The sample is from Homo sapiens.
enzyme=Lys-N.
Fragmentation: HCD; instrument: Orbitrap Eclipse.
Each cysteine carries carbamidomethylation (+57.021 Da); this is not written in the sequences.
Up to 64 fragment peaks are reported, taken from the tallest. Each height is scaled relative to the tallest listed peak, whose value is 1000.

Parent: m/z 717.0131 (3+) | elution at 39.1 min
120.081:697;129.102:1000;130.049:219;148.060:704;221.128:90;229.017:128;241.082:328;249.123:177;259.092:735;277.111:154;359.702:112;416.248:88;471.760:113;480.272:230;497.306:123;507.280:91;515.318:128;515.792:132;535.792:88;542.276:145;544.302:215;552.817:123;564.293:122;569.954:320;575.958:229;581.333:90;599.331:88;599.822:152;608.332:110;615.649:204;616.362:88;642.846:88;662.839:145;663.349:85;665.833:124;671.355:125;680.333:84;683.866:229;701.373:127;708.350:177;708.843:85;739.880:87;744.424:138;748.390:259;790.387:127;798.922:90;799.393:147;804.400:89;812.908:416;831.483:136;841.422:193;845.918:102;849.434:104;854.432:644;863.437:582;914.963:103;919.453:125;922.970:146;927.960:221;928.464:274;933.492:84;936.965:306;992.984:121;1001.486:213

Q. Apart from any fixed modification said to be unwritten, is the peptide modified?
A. No, there is none to report.

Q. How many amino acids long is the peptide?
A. 18 residues long.

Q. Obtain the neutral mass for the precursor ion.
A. First m/z − 1.00728, then × 3: 2148.017 Da.

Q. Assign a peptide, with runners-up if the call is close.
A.
  KSVTVTQKVEEHEETFEE (99%)

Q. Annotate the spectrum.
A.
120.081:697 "Imm-F";129.102:1000 "unknown";130.049:219 "y1-18";148.060:704 "y1";221.128:90 "int(TF-28)";229.017:128 "unknown";241.082:328 "unknown";249.123:177 "int(TF)";259.092:735 "y2-18";277.111:154 "unknown";359.702:112 "unknown";416.248:88 "b4";471.760:113 "unknown";480.272:230 "unknown";497.306:123 "b5-18";507.280:91 "unknown";515.318:128 "b5";515.792:132 "unknown";535.792:88 "unknown";542.276:145 "unknown";544.302:215 "unknown";552.817:123 "unknown";564.293:122 "unknown";569.954:320 "unknown";575.958:229 "unknown";581.333:90 "unknown";599.331:88 "b6-17";599.822:152 "unknown";608.332:110 "unknown";615.649:204 "unknown";616.362:88 "b6";642.846:88 "unknown";662.839:145 "unknown";663.349:85 "unknown";665.833:124 "unknown";671.355:125 "unknown";680.333:84 "unknown";683.866:229 "b12(2+)";701.373:127 "unknown";708.350:177 "unknown";708.843:85 "unknown";739.880:87 "b13-17(2+)";744.424:138 "b7";748.390:259 "b13(2+)";790.387:127 "unknown";798.922:90 "unknown";799.393:147 "unknown";804.400:89 "b14-17(2+)";812.908:416 "b14(2+)";831.483:136 "unknown";841.422:193 "unknown";845.918:102 "unknown";849.434:104 "unknown";854.432:644 "b15-18(2+)";863.437:582 "b15(2+)";914.963:103 "unknown";919.453:125 "unknown";922.970:146 "unknown";927.960:221 "b16-18(2+)";928.464:274 "b16-17(2+)";933.492:84 "unknown";936.965:306 "b16(2+)";992.984:121 "b17-17(2+)";1001.486:213 "b17(2+)"

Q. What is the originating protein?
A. Neurofilament medium polypeptide (NEFM, P07197), residues 875 to 892.